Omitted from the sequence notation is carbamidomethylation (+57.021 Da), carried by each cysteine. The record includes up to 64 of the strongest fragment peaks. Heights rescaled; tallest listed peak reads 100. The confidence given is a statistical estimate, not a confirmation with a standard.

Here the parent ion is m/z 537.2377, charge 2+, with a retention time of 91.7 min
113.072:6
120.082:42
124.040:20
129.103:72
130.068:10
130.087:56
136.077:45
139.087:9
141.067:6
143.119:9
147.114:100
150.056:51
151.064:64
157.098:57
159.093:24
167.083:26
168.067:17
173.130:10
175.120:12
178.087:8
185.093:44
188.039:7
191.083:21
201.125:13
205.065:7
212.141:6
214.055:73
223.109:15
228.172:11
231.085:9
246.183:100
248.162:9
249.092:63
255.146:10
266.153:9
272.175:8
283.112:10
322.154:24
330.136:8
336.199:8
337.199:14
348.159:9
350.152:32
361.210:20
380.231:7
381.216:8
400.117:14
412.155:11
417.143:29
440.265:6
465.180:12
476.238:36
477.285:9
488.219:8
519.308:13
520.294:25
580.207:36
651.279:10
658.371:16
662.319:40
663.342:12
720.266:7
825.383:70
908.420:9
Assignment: TM(ox)YWDDVK
Estimated confidence: almost certain
Runners-up: none close
Formula: C48H68N10O16S | Mass error: +6.8 ppm | Explained intensity: 51% | Backbone bonds with an ion: 6 of 7 | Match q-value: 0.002 | Precursor neutral mass: 1072.461 Da | Order taken from the database: T1-M2
Ions assigned:
129.103 → y1-H2O
130.087 → y1-NH3
136.077 → Imm-Y
147.114 → y1
159.093 → Imm-W
185.093 → b2-CH4SO
228.172 → y2-H2O
246.183 → y2
249.092 → b2
348.159 → b3-CH4SO
361.210 → y3
412.155 → b3
417.143 → int. WDD
465.180 → int. YWD
476.238 → y4
580.207 → int. YWDD
662.319 → y5
825.383 → y6
908.420 → y7-CH4SO

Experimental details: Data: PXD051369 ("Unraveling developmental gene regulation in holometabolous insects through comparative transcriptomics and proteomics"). The analysed material came from Bombyx mori. Digested with trypsin. Acquired on Orbitrap Exploris 480 with HCD.